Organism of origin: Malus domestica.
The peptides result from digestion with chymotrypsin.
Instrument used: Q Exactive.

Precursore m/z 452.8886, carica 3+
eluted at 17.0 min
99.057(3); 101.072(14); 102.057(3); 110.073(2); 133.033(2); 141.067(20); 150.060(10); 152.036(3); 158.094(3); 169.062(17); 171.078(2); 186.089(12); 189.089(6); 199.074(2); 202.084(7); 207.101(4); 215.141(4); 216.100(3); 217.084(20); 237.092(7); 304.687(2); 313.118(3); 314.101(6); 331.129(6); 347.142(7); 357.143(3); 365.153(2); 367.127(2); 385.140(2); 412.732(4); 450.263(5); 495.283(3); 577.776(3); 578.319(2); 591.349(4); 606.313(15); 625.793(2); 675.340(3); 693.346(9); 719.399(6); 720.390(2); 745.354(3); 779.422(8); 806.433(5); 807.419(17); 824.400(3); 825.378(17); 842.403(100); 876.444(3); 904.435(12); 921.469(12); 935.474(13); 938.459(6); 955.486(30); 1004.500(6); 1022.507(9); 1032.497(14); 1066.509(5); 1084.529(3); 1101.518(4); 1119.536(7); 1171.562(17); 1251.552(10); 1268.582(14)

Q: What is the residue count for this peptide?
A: Residue count: 12.

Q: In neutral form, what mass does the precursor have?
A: Neutral mass = 3 × (m/z − 1.00728) = 1355.644 Da.

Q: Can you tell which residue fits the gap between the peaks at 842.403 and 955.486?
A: The gap comes to 113.083. The residue that fits is leucine or isoleucine (L/I), residue mass 113.084.

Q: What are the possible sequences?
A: ANSEIPRSHQSM
Confidence: 98%

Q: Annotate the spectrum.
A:
ion	m/z
Q immonium	101.072
E immonium	102.057
H immonium	110.073
y(1)	150.060
a(2)	158.094
b(2)-NH3	169.062
b(2)	186.089
int(SE-CO)	189.089
int(SE-H2O)	199.074
int(NS)	202.084
int(QS)	216.100
int(SE)	217.084
y(2)	237.092
int(NSE-H2O)	313.118
int(NSE)	331.129
y(3)-H2O	347.142
y(3)	365.153
b(4)-NH3	385.140
y(10)-NH3(2+)	577.776
int(PRSHQ)	606.313
int(PRSHQS)	693.346
y(6)	745.354
y(7)-NH3	825.378
y(7)	842.403
y(8)-NH3	938.459
y(8)	955.486
y(9)	1084.529
y(10)	1171.562
y(11)-NH3	1268.582

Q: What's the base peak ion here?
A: m/z: 842.403 | Ion: y(7) | Description: the last 7 residues (PRSHQSM), charge 1+

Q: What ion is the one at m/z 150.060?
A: Peak m/z 150.060 -> y(1): the last residue (M), charge 1+.

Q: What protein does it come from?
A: AP2 domain class transcription factor (AP2D6, D5L0Z0), residues 117 to 128 (not unique: other genes encoding it, 6).

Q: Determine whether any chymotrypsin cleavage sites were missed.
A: No missed sites.